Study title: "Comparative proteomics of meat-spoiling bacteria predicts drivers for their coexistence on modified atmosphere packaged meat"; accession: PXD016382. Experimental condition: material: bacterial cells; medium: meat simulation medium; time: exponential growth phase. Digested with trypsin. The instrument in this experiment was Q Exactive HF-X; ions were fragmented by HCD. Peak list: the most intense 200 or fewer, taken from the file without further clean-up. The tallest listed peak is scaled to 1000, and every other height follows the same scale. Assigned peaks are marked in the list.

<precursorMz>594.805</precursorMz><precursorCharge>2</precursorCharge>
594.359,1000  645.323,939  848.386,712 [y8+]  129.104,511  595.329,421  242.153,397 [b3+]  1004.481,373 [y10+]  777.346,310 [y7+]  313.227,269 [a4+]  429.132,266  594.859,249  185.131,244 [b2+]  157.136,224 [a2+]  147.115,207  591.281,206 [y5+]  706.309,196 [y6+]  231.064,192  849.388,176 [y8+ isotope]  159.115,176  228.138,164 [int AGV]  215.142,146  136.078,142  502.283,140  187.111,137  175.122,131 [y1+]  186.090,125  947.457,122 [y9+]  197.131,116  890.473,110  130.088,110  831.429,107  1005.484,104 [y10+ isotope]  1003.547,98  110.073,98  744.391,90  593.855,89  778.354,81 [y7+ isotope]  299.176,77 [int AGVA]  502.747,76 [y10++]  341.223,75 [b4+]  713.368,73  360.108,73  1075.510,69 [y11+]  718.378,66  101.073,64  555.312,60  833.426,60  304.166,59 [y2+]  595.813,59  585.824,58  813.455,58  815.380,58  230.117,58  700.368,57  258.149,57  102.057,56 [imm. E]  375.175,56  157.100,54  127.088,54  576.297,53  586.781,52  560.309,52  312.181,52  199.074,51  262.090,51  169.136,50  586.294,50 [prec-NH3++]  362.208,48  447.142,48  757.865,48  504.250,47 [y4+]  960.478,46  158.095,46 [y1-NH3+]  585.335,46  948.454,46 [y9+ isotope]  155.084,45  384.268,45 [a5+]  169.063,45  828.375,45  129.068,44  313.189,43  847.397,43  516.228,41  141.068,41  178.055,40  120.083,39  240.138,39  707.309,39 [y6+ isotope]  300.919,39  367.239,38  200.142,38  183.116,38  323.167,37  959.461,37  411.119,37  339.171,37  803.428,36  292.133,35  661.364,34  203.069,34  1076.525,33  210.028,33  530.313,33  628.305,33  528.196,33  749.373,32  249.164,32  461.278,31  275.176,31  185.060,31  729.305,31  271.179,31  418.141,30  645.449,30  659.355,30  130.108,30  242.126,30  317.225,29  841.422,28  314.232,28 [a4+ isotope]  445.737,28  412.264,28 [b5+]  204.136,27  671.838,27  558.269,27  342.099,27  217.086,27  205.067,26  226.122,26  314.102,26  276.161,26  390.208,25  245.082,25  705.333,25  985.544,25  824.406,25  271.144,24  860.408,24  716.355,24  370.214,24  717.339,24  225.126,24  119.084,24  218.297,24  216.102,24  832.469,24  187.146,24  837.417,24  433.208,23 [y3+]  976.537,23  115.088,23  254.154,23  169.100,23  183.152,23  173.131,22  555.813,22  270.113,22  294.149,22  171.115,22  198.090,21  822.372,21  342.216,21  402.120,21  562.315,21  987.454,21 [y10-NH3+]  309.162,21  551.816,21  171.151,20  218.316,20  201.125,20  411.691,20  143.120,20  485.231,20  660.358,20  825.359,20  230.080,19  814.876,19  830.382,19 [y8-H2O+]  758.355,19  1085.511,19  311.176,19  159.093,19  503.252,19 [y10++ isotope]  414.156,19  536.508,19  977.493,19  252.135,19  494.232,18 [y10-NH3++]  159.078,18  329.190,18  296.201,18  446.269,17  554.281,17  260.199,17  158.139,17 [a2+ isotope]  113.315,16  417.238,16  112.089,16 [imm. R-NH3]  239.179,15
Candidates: {"LAGVAAN(+0.98)SAEER": 0.99}
Modifications: deamidation on N7
Molecular formula: C48H81N15O20
Intensity explained: 31%
Bonds covered: 11 of 11
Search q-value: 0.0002
Organism: Brochothrix thermosphacta
Precursor neutral mass: 1187.595 Da